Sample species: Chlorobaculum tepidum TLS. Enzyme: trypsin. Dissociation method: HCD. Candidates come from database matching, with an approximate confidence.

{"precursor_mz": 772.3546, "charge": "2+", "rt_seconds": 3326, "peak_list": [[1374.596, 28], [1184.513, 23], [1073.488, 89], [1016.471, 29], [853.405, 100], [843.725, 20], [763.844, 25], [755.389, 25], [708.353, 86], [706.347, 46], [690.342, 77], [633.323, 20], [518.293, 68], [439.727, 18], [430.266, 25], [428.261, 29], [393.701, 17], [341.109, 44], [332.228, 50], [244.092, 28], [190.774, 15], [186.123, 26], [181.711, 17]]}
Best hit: GLGNEGYYGDGEGKK
Estimated probability: 99%
Chemical formula: C66H98N18O25
Calculated mass: 1542.6951 Da
Matched intensity: 59%
Cleavages seen: 7 of 14
Taxon: Chlorobaculum tepidum
Observed mass: 1542.695 Da
Termini: one end was not made by the enzyme
Assigned peaks:
332.228,y3
518.293,y5
633.323,y6
690.342,y7
853.405,y8
1016.471,y9
1073.488,y10
1184.513,y11-H2O
763.844,prec-NH3^2
186.123,internal GK
244.092,internal NE